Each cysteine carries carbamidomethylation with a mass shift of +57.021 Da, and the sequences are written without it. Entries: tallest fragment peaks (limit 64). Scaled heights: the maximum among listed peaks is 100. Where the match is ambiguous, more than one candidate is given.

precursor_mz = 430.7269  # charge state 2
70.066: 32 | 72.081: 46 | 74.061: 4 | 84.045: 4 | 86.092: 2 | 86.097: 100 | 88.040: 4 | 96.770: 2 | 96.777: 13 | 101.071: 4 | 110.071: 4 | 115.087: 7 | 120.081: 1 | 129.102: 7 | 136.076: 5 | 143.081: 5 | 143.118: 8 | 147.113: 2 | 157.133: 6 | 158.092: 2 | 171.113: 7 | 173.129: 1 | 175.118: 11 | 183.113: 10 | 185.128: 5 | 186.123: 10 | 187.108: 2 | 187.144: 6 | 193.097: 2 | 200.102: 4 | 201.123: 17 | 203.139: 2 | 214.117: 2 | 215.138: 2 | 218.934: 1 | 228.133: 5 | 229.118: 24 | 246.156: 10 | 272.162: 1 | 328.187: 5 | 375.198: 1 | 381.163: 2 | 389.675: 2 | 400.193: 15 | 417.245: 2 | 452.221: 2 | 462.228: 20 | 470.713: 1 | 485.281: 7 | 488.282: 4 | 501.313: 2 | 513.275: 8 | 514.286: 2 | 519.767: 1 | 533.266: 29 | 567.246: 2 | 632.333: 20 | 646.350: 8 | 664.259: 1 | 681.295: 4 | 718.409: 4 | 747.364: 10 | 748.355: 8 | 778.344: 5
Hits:
- LDVASEAR - 99%
Elemental formula: C35H61N11O14 | Precursor mass error: -0.8 ppm | Bond coverage: 7 of 7 | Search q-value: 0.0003 | Residues the ladder does not order: none
Annotated peaks:
72.081  immonium V
84.045  immonium E-H2O
86.097  immonium L/I
88.040  immonium D
143.118  VA-CO internal
158.092  y1-NH3
171.113  VA internal
175.118  y1
201.123  a2
229.118  b2
246.156  y2
328.187  b3
375.198  y3
462.228  y4
533.266  y5
632.333  y6
747.364  y7
Further peaks fit a co-eluting peptide: RDQLPNDNYR, 3+, precursor 430.88. Ions: b3 400.193, y3 452.221, b4 513.275, y5 681.295, y6 778.344

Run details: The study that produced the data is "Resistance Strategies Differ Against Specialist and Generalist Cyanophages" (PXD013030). Sample details: organism: Synechococcus; treatment: cyanophage infection. The proteins underwent trypsin digestion. Fragment spectra were generated by HCD and measured on Q Exactive.